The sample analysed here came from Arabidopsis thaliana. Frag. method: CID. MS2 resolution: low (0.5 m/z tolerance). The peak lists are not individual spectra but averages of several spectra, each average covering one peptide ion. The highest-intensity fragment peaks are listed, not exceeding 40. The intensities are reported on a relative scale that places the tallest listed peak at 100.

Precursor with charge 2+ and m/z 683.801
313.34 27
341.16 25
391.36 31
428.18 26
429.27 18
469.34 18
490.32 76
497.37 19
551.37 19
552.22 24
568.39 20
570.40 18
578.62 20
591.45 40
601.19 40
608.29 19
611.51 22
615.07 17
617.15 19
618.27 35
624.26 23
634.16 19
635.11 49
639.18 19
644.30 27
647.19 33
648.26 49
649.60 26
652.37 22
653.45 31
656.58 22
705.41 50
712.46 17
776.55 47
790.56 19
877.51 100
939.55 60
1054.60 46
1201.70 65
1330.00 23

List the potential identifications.
NEFVSQAYDFF
ID confidence: high
Next best: none close

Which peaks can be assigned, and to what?
313.34: y2, 391.36: b3, 428.18: y3, 490.32: b4, 591.45: y4, 705.41: b6, 776.55: b7, 790.56: y6, 877.51: y7, 939.55: b8, 1054.60: b9, 1201.70: b10

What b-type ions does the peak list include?
b3, b4, b6, b7, b8, b9 and b10.